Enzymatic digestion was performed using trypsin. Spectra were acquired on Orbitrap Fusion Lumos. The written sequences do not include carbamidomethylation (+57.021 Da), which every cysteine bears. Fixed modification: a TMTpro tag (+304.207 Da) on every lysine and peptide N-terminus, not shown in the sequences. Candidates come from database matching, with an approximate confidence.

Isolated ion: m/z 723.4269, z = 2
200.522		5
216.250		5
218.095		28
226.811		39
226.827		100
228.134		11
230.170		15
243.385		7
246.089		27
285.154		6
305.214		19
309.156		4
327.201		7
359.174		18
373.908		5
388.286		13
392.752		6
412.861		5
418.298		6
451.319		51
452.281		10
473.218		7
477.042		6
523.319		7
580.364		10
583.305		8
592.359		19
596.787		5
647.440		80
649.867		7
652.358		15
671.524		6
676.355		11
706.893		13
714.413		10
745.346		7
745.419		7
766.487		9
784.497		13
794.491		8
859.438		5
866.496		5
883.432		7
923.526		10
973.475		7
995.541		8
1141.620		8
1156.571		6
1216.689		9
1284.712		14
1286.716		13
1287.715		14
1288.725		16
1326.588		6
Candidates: {"FAQ(+0.98)TLEK": "98%"}
Elemental formula: C54[13C]14H110N10[15N]4O19
Calculated mass: 1444.8423 Da
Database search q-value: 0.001
Source protein: Isocitrate dehydrogenase [NADP] (icdA, Q6MH39)
Measured neutral mass: 1444.839 Da
Peak annotations:
m/z 305.214: intact tag
m/z 451.319: y(1)
m/z 452.281: b(1)
m/z 523.319: b(2)
m/z 580.364: y(2)
m/z 652.358: b(3)
m/z 714.413: precursor-H2O++
m/z 794.491: y(4)
m/z 866.496: b(5)
m/z 923.526: y(5)
m/z 995.541: b(6)